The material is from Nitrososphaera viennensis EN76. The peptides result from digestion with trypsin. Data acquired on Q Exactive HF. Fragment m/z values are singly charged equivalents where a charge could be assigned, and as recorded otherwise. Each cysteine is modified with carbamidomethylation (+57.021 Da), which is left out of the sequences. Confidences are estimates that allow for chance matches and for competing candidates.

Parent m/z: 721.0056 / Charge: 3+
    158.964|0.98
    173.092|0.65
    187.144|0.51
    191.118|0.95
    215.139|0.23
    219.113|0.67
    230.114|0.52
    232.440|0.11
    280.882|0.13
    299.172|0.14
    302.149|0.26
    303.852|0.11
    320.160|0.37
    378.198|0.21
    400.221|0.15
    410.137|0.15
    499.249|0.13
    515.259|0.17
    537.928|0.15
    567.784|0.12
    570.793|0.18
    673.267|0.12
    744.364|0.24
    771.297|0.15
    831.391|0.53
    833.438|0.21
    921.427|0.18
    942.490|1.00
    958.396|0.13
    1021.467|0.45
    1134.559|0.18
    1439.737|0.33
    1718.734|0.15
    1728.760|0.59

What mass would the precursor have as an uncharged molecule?
Using (m/z − 1.00728) × 3, the mass is 2159.995 Da.

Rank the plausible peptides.
AFTLGQFM[Oxidation]DIW[Trp->Kynurenin]SQTHSGSK
ID confidence: 90%
Other possibilities: -

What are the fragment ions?
187.14 internal TL-CO, 191.12 a2, 215.14 internal TL, 219.11 b2, 230.11 internal QT, 299.17 internal LGQ, 302.15 b3-H2O, 320.16 b3, 378.20 y4, 400.22 internal TLGQ, 410.14 internal FM[Oxidation]D, 515.26 y5, 567.78 y10(2+), 744.36 y7, 831.39 y8, 921.43 y16(2+), 1021.47 y9, 1134.56 y10, 1728.76 y15

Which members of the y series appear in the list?
y4, y5, y7, y8, y9, y10, y15 and y16.